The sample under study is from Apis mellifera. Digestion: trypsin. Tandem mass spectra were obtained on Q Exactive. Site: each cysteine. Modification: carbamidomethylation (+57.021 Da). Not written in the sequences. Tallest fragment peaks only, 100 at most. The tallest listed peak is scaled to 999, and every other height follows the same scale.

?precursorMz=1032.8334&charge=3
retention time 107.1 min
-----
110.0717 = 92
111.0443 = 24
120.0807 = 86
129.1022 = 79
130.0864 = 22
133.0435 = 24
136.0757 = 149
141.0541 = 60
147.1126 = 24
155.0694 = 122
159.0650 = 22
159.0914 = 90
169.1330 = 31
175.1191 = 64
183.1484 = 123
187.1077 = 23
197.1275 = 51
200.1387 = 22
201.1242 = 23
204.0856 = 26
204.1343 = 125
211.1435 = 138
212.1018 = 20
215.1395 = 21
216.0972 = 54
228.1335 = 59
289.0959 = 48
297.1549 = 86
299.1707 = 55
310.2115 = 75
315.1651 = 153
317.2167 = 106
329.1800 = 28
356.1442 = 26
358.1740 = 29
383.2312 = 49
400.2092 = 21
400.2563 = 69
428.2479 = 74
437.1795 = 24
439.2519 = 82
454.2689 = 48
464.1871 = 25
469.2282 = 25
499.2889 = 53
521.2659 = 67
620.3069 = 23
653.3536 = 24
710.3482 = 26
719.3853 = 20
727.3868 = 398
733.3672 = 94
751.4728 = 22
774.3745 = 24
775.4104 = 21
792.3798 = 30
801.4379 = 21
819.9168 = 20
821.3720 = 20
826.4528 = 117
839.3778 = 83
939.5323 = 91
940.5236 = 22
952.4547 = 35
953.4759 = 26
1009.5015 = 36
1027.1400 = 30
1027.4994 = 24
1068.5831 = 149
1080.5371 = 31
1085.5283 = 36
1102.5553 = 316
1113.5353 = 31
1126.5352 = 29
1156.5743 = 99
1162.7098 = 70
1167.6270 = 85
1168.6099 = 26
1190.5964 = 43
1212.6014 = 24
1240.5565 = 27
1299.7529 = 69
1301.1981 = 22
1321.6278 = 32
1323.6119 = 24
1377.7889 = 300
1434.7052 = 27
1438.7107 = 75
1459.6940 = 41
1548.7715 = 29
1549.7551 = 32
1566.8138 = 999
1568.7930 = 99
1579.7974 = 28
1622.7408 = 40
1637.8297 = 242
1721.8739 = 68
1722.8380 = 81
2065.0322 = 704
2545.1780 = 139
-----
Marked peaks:
| m/z | ion |
|---|---|
| 147.1126 | y1 +K |
| 204.1343 | y2 +G |
| 317.2167 | y3 +I |
| 733.3672 | y7 |
| 1009.5015 | y9 +YL |
| 1156.5743 | y10 +F |
| 187.1077 | b2 +SV |
| 839.3778 | b8 |
| 952.4547 | b9 +L |
| 1240.5565 | b11 +CQ |
| 129.1022 | y1-H2O |
| 130.0864 | y1-NH3 |
| 819.9168 | y15-H2O^2 |
| 383.2312 | b4-H2O |
| 821.3720 | b8-H2O |
| 1027.1400 | parent-NH3^3 |
| 110.0717 | Imm-H |
| 120.0807 | Imm-F |
| 133.0435 | Imm-C(cam) |
| 136.0757 | Imm-Y |
Call: SVTLHDDALCQISDLGSQFYLTEADIGK
Certainty: 0.90
Also possible: none
Mass error: +0.8 ppm
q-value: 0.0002
Species: Apis mellifera
Measured neutral mass: 3095.478 Da
Residues the ladder does not order: S1-V2, T3-A8, C10-Q11, I12-Q18, Y20-L21, T22-D25